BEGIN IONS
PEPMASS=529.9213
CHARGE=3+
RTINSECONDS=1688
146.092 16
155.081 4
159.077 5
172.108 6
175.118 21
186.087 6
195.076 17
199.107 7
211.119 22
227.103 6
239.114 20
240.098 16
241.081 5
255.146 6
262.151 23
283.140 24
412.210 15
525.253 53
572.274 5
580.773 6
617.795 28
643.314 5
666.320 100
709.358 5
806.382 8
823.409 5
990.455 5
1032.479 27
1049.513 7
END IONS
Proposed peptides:
* QQPGQPEYAERER: probable, 90%
Mods: none
Molecular formula: C66H102N22O24
Explained intensity: 77%
Bonds covered: 5 of 12
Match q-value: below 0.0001
From protein: Vasodilator-stimulated phosphoprotein (VASP, F6VZY5)
Species: Equus caballus
Stretches of unproven order: G4-Q5, P6-E7, Y8-E12
Matched peaks:
666.320	y11++
525.253	y8++
617.795	y10++
1032.479	y8-NH3
283.140	internal QPG
175.118	y1
239.114	b2-H2O
240.098	b2-NH3
412.210	y6++
806.382	y6-NH3
1049.513	y8
199.107	internal PE-CO
580.773	y9-NH3++
186.087	internal GQ
227.103	internal PE
823.409	y6
643.314	y5-NH3
572.274	y4-NH3
155.081	internal PG

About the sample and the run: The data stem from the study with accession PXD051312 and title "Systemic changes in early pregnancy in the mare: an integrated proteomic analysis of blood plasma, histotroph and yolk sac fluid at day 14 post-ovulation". The sample material stems from Equus caballus. Cleaved with trypsin. Fragment ions were generated by HCD.